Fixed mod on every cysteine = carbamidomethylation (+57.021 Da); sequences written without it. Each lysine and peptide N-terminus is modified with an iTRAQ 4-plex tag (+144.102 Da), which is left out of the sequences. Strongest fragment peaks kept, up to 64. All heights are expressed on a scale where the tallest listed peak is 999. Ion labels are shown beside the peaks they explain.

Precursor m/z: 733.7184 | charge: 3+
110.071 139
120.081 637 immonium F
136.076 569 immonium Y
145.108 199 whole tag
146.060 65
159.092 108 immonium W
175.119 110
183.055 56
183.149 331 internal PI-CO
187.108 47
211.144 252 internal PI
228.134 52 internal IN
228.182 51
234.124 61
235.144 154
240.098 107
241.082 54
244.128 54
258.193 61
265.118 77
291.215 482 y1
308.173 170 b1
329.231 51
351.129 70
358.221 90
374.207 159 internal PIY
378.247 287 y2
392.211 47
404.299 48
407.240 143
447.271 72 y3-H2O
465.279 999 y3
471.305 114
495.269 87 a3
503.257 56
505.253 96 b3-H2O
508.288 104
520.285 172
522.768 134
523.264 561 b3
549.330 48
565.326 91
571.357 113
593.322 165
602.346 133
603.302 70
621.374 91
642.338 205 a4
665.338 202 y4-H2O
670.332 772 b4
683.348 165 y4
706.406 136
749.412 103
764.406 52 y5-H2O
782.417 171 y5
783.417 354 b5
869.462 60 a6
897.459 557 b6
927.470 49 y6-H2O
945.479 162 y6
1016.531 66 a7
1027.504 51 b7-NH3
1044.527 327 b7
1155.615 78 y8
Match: YSQFINFPIYVW[Dioxidation]SSK, strong, 90%
Modified residues: dioxidation on W12; Formula: C101[13C]6H151N21[15N]2O27; Precursor error: +1.9 ppm; Intensity explained: 73%; Bond coverage: 12 of 14; Source protein: Endoplasmin (Hsp90b1, P08113); Observed mass: 2198.133 Da

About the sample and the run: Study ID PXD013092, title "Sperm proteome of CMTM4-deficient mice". The sample analysed here came from Mus musculus. Sample details: material: sperm; itraq mix: Cmtm4 knockout and wild type. The proteins underwent trypsin digestion. The instrument in this experiment was Q Exactive.